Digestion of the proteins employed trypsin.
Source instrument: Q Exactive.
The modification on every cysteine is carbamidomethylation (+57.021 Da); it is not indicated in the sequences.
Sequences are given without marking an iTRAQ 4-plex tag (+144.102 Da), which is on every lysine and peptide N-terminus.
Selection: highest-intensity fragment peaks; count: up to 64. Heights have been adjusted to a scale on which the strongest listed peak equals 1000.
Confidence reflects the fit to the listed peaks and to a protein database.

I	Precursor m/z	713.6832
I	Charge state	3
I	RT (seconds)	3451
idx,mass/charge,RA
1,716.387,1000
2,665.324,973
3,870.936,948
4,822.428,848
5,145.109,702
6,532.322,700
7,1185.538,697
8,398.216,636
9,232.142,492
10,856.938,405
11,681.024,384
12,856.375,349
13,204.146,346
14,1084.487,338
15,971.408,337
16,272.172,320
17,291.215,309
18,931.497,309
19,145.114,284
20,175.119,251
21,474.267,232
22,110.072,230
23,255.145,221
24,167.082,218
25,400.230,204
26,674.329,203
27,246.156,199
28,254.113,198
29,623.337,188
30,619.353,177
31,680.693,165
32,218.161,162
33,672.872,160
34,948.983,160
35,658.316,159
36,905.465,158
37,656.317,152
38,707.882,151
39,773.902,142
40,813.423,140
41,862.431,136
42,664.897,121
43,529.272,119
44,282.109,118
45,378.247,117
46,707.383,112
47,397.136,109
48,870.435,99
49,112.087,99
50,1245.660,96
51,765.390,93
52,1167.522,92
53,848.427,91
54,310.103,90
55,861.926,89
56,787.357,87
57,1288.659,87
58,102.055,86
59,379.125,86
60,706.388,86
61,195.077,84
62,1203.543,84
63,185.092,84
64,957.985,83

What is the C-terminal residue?
Lysine, symbol K.

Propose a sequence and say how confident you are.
{"SPS[Phospho]PDSVASRPQSSPGSK": 0.98}

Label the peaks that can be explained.
291.215: y1, 378.247: y2, 532.322: y4, 619.353: y5, 706.388: y6, 931.497: y8, 1245.660: y11, 623.337: y11^2, 672.872: y12^2, 716.387: y13^2, 773.902: y14^2, 822.428: y15^2, 232.142: b1, 707.383: y13-H2O^2, 765.390: y14-NH3^2, 813.423: y15-H2O^2, 856.938: y16-H3PO4^2, 905.465: y17-H3PO4^2, 398.216: b3-H3PO4, 204.146: a1, 681.024: parent-H3PO4^3, 167.082: int SP-H2O, 185.092: int SP, 112.087: imm R-NH3, 145.109: cleaved tag, 707.882: y13-H2O^2 M+1

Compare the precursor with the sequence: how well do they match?
Theoretical m/z 713.6822; mass error +1.4 ppm.

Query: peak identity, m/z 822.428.
mz=822.428; ion=y15^2; description=the last 15 residues (PDSVASRPQSSPGSK), charge 2+